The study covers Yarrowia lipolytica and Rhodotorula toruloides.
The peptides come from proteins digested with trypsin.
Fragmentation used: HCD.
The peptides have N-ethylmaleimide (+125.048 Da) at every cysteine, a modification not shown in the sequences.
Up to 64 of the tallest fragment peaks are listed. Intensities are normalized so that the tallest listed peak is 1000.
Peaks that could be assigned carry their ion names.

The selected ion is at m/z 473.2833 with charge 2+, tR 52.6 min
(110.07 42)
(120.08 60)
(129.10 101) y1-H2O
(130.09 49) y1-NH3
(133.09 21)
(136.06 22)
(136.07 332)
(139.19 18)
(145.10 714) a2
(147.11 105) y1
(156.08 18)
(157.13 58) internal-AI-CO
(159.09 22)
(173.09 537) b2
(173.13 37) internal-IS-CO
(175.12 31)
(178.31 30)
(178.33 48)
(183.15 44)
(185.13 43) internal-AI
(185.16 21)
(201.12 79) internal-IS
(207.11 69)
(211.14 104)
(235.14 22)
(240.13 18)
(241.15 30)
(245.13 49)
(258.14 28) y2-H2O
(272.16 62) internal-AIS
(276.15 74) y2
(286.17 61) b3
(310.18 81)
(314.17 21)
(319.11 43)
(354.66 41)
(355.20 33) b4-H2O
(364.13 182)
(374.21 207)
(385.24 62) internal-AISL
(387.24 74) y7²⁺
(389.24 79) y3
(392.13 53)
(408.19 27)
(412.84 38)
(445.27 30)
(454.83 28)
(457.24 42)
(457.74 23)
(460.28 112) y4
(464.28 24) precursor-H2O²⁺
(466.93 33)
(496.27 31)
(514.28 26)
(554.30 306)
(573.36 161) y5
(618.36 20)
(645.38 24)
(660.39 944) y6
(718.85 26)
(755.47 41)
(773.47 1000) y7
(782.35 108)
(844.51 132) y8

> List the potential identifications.
1. TAISLALEK | 99%

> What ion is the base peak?
m/z 773.47 represents y7, namely the last 7 residues (ISLALEK), charge 1+.